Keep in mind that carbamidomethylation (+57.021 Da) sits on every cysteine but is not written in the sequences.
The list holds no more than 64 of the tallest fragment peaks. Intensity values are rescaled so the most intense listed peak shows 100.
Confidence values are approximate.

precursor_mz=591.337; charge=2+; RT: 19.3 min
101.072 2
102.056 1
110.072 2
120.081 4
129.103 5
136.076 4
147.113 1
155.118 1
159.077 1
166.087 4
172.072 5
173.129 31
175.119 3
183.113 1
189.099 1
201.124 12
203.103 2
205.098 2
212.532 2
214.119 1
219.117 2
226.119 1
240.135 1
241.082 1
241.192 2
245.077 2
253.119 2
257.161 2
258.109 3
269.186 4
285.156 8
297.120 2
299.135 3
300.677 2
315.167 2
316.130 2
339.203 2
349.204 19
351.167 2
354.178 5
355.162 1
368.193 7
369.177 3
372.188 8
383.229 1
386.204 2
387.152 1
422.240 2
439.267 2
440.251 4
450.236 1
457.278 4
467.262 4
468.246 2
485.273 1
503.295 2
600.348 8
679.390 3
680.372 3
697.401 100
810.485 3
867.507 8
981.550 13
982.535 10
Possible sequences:
1) TVNGLPPGATVR: 99%
Theoretical neutral mass: 1180.6564 Da | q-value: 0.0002 | Cleavage: one end was not made by the enzyme
Fragment ions: 172.072 (int. NG), 173.129 (a2), 175.119 (y1), 183.113 (b2-H2O), 201.124 (b2), 214.119 (int. VN), 226.119 (int. PGA), 257.161 (y2-NH3), 285.156 (int. NGL), 300.677 (y6++), 315.167 (b3), 349.204 (y7++), 354.178 (b4-H2O), 355.162 (b4-NH3), 372.188 (b4), 457.278 (a5), 467.262 (b5-H2O), 468.246 (b5-NH3), 485.273 (b5), 503.295 (y5), 600.348 (y6), 680.372 (y7-NH3), 697.401 (y7), 810.485 (y8), 867.507 (y9), 981.550 (y10)

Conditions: The biological material was derived from Legionella pneumophila. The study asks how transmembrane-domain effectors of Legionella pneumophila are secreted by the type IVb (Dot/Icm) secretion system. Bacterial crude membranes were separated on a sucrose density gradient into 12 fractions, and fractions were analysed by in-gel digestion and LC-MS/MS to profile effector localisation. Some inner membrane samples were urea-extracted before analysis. The proteins had been digested by trypsin. MS/MS on Q Exactive, fragmentation by HCD.